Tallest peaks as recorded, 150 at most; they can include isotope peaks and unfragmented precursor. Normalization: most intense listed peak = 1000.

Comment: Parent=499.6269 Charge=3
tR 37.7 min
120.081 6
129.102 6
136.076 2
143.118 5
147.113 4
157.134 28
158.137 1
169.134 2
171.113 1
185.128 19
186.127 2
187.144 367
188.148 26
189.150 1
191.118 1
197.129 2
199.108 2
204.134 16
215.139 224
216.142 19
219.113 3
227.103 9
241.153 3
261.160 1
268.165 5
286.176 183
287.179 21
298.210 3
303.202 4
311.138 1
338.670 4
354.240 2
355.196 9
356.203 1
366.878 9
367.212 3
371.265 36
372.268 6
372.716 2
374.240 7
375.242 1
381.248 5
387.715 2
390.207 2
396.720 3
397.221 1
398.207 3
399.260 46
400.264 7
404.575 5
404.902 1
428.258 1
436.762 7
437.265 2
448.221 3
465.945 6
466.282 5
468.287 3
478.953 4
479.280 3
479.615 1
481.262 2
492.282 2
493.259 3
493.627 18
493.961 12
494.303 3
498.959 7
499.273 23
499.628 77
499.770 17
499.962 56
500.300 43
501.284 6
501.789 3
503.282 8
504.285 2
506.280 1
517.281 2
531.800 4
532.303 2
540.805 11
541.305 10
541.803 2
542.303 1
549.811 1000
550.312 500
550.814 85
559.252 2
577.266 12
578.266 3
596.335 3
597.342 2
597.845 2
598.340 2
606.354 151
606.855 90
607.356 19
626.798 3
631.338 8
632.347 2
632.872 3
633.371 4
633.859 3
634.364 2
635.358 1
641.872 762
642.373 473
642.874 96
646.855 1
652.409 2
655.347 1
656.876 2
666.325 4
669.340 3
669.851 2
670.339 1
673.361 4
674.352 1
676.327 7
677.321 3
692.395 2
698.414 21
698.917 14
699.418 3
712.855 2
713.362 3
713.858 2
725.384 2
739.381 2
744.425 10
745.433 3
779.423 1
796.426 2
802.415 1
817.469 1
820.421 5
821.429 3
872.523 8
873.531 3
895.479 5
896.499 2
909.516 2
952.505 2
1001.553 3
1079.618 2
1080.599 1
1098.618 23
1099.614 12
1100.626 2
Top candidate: TLAIPEKLQEAVGK - highly likely
Mods: none
Elemental formula: C67H117N17O21
Order not fixed by the main ion series: none
Fragment ions: 129.102 = y1-H2O, 143.118 = int AV-CO, 147.113 = y1, 157.134 = int LA-CO, 158.137 = int LA-CO iso1, 171.113 = int AV, 185.128 = int LA, 187.144 = a2, 188.148 = a2 iso1, 189.150 = a2 iso2, 197.129 = b2-H2O, 199.108 = int PE-CO, 204.134 = y2, 215.139 = b2, 216.142 = b2 iso1, 227.103 = int PE, 268.165 = b3-H2O, 286.176 = b3, 287.179 = b3 iso1, 298.210 = int LAI, 303.202 = y3, 355.196 = int PEK, 371.265 = a4, 372.268 = a4 iso1, 372.716 = y7^2, 374.240 = y4, 375.242 = y4 iso1, 381.248 = b4-H2O, 399.260 = b4, 400.264 = b4 iso1, 404.575 = y11^3, 436.762 = y8^2, 437.265 = y8^2 iso1, 465.945 = y13^3, 466.282 = y13^3 iso1, 492.282 = y9-H2O^2, 493.627 = precursor-H2O^3, 493.961 = precursor-H2O^3 iso1, 499.628 = precursor^3, 499.962 = precursor^3 iso1, 500.300 = precursor^3 iso2, 501.284 = y9^2, 501.789 = y9^2 iso1, 503.282 = y5, 504.285 = y5 iso1, 540.805 = y10-H2O^2, 541.305 = y10-H2O^2 iso1, 541.803 = y10-H2O^2 iso2, 542.303 = y10-H2O^2 iso3, 549.811 = y10^2, 550.312 = y10^2 iso1, 550.814 = y10^2 iso2, 606.354 = y11^2, 606.855 = y11^2 iso1, 607.356 = y11^2 iso2, 631.338 = y6, 632.347 = y6 iso1, 632.872 = y12-H2O^2, 641.872 = y12^2, 642.373 = y12^2 iso1, 642.874 = y12^2 iso2, 698.414 = y13^2, 698.917 = y13^2 iso1, 699.418 = y13^2 iso2, 725.384 = int PEKLQE, 744.425 = y7, 745.433 = y7 iso1, 872.523 = y8, 873.531 = y8 iso1, 1080.599 = y10-H2O, 1098.618 = y10, 1099.614 = y10 iso1, 1100.626 = y10 iso2

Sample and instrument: Sample conditions: run type: standard. Dissociation method: HCD. The peptides are synthetic standards.